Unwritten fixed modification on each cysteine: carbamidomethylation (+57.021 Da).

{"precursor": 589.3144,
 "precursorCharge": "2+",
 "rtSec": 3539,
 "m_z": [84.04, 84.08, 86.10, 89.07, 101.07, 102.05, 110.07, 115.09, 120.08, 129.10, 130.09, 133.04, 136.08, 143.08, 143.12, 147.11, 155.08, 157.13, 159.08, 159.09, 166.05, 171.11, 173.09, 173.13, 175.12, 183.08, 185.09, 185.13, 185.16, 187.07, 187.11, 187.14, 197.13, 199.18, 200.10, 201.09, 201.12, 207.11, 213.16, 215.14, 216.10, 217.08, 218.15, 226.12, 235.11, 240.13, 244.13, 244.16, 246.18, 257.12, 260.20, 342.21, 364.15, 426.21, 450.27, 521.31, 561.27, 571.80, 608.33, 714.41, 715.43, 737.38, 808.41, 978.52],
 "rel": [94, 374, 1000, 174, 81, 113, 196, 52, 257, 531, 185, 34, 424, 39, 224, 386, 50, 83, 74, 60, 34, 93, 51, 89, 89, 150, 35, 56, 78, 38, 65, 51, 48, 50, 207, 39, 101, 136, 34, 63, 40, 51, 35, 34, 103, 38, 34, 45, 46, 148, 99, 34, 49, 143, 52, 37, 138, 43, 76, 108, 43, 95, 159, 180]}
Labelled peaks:
84.04  immonium E-H2O
84.08  immonium K-NH3
86.10  immonium L/I
101.07  immonium Q
102.05  immonium E
120.08  immonium F
129.10  y1-H2O
130.09  y1-NH3
147.11  y1
183.08  b2-NH3
200.10  b2
216.10  internal SAG
246.18  y2
257.12  b3
450.27  y4
521.31  y5
608.33  y6
737.38  y7
808.41  y8
978.52  y10
Ranking:
1. AQGLAESAGFVK: secure, 99%
PTMs: none
Formula: C52H84N14O17
Calculated monoisotopic mass: 1176.6139 Da
Mass error: +0.3 ppm
Share of listed intensity explained: 54%
Bond coverage: 9 of 11
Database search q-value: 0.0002
Order taken from the database: A1-Q2, G9-F10

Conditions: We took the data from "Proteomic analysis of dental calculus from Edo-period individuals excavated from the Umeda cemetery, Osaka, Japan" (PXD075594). Sample details: organism: Homo sapiens; material: dental calculus (archaeological). Proteolysis: trypsin. The fragmentation method was HCD, and the measurements were made on Q Exactive Plus.